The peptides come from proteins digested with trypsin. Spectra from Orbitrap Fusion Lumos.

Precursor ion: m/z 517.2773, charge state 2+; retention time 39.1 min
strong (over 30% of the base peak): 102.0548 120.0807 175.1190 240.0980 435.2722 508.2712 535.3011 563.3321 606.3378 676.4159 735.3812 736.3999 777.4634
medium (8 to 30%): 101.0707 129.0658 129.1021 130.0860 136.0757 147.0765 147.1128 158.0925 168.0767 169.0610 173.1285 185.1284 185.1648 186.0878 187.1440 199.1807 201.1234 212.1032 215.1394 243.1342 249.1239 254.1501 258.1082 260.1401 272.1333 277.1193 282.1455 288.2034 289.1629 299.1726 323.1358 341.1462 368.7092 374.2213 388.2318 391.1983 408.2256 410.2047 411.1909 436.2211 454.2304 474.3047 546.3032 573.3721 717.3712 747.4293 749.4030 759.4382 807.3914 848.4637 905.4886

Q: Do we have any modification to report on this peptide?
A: No modification to report.

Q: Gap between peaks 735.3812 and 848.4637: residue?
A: The gap amounts to 113.0825; the matching residue is leucine or isoleucine (L/I) at residue mass 113.0841.

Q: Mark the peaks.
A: 101.0707 a1 | 102.0548 immonium E | 120.0807 immonium F | 158.0925 a2 | 168.0767 b2-H2O | 169.0610 b2-NH3 | 175.1190 y1 | 186.0878 b2 | 215.1394 int. LE-CO | 243.1342 int. LE | 272.1333 y2-NH3 | 282.1455 b3-NH3 | 289.1629 y2 | 299.1726 b3 | 388.2318 y3 | 410.2047 b4-H2O | 411.1909 b4-NH3 | 508.2712 parent-H2O++ | 535.3011 y4 | 606.3378 y5 | 717.3712 y6-H2O | 735.3812 y6 | 848.4637 y7 | 905.4886 y8

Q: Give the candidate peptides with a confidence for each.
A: QGLEAFVNR, probability 99%

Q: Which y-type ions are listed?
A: y1, y2, y3, y4, y5, y6, y7 and y8.

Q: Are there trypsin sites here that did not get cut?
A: None.

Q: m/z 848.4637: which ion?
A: m/z 848.4637 corresponds to y7, i.e. the last 7 residues (LEAFVNR), charge 1+.